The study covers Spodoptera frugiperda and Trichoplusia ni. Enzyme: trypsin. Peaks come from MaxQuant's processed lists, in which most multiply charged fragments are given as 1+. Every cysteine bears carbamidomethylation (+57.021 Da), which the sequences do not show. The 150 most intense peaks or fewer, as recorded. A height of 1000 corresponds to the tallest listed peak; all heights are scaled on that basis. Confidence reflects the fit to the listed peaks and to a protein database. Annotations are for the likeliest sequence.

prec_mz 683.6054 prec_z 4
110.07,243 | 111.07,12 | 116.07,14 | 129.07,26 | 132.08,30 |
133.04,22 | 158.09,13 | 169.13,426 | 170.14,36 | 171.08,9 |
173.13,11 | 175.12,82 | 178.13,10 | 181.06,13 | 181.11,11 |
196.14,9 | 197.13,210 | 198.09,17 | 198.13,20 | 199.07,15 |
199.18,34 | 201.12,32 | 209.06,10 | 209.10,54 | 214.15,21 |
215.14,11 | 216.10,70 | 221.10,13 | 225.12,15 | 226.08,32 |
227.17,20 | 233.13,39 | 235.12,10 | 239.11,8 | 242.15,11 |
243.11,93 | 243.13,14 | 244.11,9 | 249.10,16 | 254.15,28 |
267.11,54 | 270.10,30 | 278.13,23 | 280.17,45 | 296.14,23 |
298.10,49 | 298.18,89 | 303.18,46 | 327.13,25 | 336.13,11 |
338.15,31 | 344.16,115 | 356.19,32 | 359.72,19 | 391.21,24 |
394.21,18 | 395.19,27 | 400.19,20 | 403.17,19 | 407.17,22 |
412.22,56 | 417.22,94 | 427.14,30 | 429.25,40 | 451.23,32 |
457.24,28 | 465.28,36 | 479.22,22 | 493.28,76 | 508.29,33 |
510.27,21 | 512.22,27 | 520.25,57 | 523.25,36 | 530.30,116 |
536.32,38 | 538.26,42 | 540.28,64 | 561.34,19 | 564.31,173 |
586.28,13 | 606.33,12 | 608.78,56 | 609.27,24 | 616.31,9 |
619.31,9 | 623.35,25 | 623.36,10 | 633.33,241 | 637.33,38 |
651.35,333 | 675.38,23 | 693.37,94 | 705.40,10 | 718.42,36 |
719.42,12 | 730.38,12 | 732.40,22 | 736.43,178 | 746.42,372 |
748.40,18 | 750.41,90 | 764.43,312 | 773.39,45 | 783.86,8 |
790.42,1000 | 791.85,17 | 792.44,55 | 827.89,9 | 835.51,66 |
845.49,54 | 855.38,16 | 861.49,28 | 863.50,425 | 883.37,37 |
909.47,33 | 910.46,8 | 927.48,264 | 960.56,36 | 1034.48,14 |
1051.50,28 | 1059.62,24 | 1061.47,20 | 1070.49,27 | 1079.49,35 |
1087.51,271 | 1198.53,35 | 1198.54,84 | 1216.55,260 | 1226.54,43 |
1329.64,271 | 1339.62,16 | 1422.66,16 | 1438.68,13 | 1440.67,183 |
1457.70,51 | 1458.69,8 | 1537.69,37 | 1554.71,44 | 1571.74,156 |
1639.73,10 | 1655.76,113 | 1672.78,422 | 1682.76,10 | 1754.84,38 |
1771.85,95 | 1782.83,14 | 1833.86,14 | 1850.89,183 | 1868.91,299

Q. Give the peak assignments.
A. 175.12 = y1 +R, 303.18 = y2 +Q, 417.22 = y3 +N, 530.30 = y4 +L, 693.37 = y5 +Y, 790.42 = y6 +P, 927.48 = y7 +H, 1087.51 = y8 +C, 1216.55 = y9 +E, 608.78 = y9++, 1329.64 = y10 +I, 1457.70 = y11 +Q, 1571.74 = y12 +N, 1672.78 = y13 +T, 1771.85 = y14 +V, 1868.91 = y15 +P, 227.17 = b2 +LL, 493.28 = b4 +EH, 564.31 = b5 +A, 651.35 = b6 +S, 764.43 = b7 +I, 863.50 = b8 +V, 960.56 = b9 +P, 1059.62 = b10 +V, 158.09 = y1-NH3, 400.19 = y3-NH3, 773.39 = y6-NH3, 1070.49 = y8-NH3, 1198.54 = y9-H2O, 1440.67 = y11-NH3, 1554.71 = y12-NH3, 1655.76 = y13-NH3, 827.89 = y13-H2O++, 1754.84 = y14-NH3, 1850.89 = y15-H2O, 633.33 = b6-H2O, 746.42 = b7-H2O, 845.49 = b8-H2O, 199.18 = a2, 465.28 = a4, 536.32 = a5, 623.35 = a6, 736.43 = a7, 835.51 = a8, 169.13 = int VP-CO, 173.13 = int SI-CO, 181.11 = int HA-CO, 197.13 = int VP, 198.09 = int TN-H2O, 201.12 = int SI, 209.10 = int HA, 214.15 = int QI-CO, 215.14 = int LE-CO, 216.10 = int TN, 225.12 = int LE-H2O, 235.12 = int HP, 239.11 = int EH-CO, 242.15 = int QI, 243.11 = int NQ, 243.13 = int LE, 249.10 = int EH-H2O, 267.11 = int EH, 270.10 = int CH-CO, 278.13 = int HAS-H2O, 280.17 = int PVT-H2O, 296.14 = int HAS, 298.10 = int CH, 298.18 = int PVT, 338.15 = int EHA, 344.16 = int TNQ, 356.19 = int NQI, 403.17 = int IEC, 412.22 = int PVTN, 427.14 = int ECH, 451.23 = int LEHA, 457.24 = int TNQI, 616.31 = int PYLNQ, 110.07 = imm(H), 133.04 = imm(C(cam)), 111.07 = imm(H) isotope, 170.14 = int VP-CO isotope, 198.13 = int VP isotope, 244.11 = int NQ isotope

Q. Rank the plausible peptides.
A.
1. LLEHASIVPVTNQIECHPYLNQR, probability 99%

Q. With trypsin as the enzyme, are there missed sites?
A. There are none.

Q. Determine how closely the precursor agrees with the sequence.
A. From the calculated m/z, 683.6051, an error of +0.5 ppm follows.

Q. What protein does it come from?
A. Aldo-keto reductase family 1 member B1-like isoform X1 (LOC118278850, A0A9R0DHP9, Spodoptera frugiperda), residues 210 to 232 (shared; other genes: 1).